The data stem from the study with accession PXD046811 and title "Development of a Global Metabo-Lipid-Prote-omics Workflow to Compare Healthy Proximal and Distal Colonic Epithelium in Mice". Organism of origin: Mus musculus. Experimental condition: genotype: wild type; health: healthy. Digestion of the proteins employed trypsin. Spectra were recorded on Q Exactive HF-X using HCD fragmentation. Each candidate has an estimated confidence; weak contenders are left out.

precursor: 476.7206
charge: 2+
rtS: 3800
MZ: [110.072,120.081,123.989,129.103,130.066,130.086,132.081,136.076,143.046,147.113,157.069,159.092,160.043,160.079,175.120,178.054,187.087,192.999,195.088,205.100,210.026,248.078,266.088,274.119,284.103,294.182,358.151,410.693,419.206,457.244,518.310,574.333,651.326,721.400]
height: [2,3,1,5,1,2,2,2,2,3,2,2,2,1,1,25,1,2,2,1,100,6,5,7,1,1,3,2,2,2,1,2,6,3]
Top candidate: DWGHYFK - 99%
PTMs: none; Formula: C47H57N11O11; Monoisotopic mass: 951.4239 Da; Explained intensity: 19%; Protein's organism: Mus musculus; Neutral mass: 951.427 Da; Order not shown by the fragments: G3-H4
Peaks accounted for: 110.072 -> H immonium, 120.081 -> F immonium, 129.103 -> y1-H2O, 130.086 -> y1-NH3, 136.076 -> Y immonium, 147.113 -> y1, 159.092 -> W immonium, 274.119 -> a2, 284.103 -> b2-H2O, 294.182 -> y2, 410.693 -> y6-NH3²⁺, 419.206 -> y6²⁺, 457.244 -> y3, 651.326 -> y5